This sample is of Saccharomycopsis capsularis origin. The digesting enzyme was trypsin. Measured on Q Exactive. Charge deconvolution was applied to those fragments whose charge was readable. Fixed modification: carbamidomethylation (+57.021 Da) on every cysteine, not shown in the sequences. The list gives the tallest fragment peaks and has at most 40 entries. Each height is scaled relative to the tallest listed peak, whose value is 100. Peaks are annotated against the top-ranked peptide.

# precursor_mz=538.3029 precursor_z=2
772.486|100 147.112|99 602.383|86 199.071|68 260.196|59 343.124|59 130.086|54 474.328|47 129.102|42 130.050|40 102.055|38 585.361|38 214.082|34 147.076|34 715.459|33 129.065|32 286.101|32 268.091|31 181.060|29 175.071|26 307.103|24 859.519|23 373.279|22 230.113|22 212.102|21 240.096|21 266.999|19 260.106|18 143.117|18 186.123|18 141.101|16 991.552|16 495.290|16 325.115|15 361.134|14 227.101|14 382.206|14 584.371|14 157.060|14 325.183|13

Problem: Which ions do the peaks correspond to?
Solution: {"147.112": "y1 +K", "260.196": "y2 +L", "373.279": "y3 +L", "474.328": "y4 +T", "602.383": "y5 +Q", "715.459": "y6 +I", "772.486": "y7 +G", "859.519": "y8 +S", "130.050": "b1 +(+42.01)-S", "361.134": "b4 +SSG", "129.102": "y1-H2O", "130.086": "y1-NH3", "584.371": "y5-H2O", "585.361": "y5-NH3", "199.071": "b2-H2O", "286.101": "b3-H2O", "343.124": "b4-H2O", "102.055": "a1", "147.076": "internal SS-CO", "157.060": "internal SS-H2O", "175.071": "internal SS", "212.102": "internal QT-H2O", "230.113": "internal QT"}

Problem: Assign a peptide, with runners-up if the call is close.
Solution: (+42.01)-SSSGIQTLLK
P(correct): 99%
Next best: n/a

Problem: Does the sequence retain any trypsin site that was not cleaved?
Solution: None present.

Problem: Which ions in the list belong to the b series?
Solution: b1 and b4.